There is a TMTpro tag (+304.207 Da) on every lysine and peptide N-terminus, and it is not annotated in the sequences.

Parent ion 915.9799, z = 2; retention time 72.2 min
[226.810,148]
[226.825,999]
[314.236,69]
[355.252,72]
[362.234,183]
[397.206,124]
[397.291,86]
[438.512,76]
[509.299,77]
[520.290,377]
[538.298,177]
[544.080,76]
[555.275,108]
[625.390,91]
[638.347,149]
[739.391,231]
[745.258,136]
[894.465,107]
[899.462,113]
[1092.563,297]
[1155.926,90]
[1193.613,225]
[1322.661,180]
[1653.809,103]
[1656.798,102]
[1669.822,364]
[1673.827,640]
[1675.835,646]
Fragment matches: 362.234 [b1]; 509.299 [b2]; 520.290 [y4-H2O]; 538.298 [y4]; 555.275 [internal-PTINE]; 638.347 [b3]; 739.391 [b4]; 894.465 [y7]; 1092.563 [y9]; 1193.613 [y10]; 1322.661 [y11]
Sequence: GFETPTINELSYR (very strong)
Modified residues: only the fixed ones | Theoretical neutral mass: 1829.9484 Da | Intensity explained: 35% | Bonds covered: 6 of 12 | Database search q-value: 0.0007 | Measured neutral mass: 1829.945 Da | Residues whose order the peaks leave open: P5-T6, I7-E9, L10-R13

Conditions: Proteins were proteolysed with trypsin. Recorded on Orbitrap Fusion Lumos.